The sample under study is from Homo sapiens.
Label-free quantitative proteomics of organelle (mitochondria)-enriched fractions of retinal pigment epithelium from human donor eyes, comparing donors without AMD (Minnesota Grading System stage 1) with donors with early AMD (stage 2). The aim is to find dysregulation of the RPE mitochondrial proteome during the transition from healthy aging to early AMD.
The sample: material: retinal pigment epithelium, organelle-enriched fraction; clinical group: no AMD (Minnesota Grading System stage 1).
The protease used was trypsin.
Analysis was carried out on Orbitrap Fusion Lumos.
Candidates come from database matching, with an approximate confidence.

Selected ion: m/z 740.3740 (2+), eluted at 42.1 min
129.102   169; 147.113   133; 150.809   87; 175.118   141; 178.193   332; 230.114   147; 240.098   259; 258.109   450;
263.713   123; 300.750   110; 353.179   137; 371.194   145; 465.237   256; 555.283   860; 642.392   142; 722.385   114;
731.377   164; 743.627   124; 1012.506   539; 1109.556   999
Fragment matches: 175.118 (y1 +R); 1012.506 (y9); 1109.556 (y10 +P); 555.283 (y10 2+); 258.109 (b2 +QE); 371.194 (b3 +L); 240.098 (b2-H2O); 353.179 (b3-H2O); 230.114 (a2); 731.377 (prec-H2O 2+)
Call: QELPPEEQGPSIR (90%)
Formula: C63H102N18O23
Theoretical neutral mass: 1478.7365 Da
Precursor mass error: -2.1 ppm
Intensity explained: 71%
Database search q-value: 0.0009
Observed mass: 1478.733 Da